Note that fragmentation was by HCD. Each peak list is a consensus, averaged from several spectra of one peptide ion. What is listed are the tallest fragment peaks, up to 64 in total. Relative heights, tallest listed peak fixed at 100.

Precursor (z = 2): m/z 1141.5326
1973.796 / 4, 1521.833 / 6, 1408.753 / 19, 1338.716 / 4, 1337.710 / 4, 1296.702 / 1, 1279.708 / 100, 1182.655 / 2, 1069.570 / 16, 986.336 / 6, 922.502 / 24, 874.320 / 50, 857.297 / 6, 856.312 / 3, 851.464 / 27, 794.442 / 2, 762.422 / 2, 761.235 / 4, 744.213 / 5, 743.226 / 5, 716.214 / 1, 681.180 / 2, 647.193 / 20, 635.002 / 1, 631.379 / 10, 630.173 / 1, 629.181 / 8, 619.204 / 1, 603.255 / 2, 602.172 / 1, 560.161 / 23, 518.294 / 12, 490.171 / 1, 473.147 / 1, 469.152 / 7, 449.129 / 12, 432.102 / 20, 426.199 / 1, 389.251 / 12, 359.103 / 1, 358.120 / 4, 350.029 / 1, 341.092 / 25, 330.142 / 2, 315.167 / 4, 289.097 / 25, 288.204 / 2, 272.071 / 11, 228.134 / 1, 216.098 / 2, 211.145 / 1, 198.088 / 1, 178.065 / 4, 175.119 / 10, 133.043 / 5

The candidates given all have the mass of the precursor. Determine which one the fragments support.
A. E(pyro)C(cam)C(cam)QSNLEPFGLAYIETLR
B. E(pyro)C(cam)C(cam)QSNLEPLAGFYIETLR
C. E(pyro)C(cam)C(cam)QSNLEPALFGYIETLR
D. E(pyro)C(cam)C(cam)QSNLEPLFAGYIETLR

Candidate D: E(pyro)C(cam)C(cam)QSNLEPLFAGYIETLR. The counts of b and y ions that match are 16 for A, 17 for B, 17 for C and 19 for D.

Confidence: near certain
Explained peaks:
| m/z | ion |
|---|---|
| 175.119 | y1 |
| 288.204 | y2 |
| 389.251 | y3 |
| 518.294 | y4 |
| 631.379 | y5 |
| 794.442 | y6 |
| 851.464 | y7 |
| 922.502 | y8 |
| 1069.570 | y9 |
| 1182.655 | y10 |
| 1279.708 | y11 |
| 1408.753 | y12 |
| 1521.833 | y13 |
| 272.071 | b2 |
| 432.102 | b3 |
| 560.161 | b4 |
| 647.193 | b5 |
| 761.235 | b6 |
| 874.320 | b7 |
| 629.181 | b5-H2O |
| 743.226 | b6-H2O |
| 744.213 | b6-NH3 |
| 856.312 | b7-H2O |
| 857.297 | b7-NH3 |
| 986.336 | b8-NH3 |
| 619.204 | a5 |
| 198.088 | int. QS-H2O |
| 211.145 | int. PL |
| 216.098 | int. QS |
| 228.134 | int. NL |
| 289.097 | int. C(cam)Q |
| 315.167 | int. SNL |
| 330.142 | int. QSN |
| 449.129 | int. C(cam)C(cam)Q |
| 490.171 | int. C(cam)QSN |
| 133.043 | Imm-C(cam) |